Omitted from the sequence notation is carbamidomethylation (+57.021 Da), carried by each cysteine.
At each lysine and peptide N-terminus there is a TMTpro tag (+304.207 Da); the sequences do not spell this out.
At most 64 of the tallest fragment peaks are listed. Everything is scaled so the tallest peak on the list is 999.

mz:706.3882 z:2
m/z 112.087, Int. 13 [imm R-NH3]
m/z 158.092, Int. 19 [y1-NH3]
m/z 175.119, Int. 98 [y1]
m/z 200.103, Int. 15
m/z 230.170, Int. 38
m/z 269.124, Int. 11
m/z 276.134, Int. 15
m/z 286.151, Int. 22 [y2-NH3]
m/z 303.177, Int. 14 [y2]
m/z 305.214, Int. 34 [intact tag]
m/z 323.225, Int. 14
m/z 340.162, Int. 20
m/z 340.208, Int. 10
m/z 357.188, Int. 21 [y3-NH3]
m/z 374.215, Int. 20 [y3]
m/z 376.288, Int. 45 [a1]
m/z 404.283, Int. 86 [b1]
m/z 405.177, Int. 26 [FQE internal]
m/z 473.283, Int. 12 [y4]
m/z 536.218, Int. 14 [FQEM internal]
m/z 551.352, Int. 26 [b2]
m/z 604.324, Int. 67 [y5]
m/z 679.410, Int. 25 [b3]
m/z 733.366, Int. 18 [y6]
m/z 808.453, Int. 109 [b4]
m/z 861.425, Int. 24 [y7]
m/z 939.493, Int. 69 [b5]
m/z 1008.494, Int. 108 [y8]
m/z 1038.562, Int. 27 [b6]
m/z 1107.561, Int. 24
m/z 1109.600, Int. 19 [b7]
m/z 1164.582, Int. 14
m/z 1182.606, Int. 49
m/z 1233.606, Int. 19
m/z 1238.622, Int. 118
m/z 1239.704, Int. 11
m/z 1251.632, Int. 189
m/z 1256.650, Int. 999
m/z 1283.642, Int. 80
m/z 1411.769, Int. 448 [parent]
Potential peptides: {"VFQEMVAQR": "99%"}
Share of listed intensity explained: 46%
Bonds covered: 8 of 8
Source protein: Spectrin beta chain, erythrocytic-like (LOC103067093, A0A9F2WA83)

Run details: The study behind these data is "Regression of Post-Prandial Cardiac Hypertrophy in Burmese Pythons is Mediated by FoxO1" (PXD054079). The sample comes from Python bivittatus. Sample conditions: material: heart ventricle tissue; mixed: pooled feeding timepoints (TMT multiplex). The proteins had been digested by trypsin. The spectra were recorded on Q Exactive HF-X. Fragment m/z values are singly charged equivalents where a charge could be assigned, and as recorded otherwise.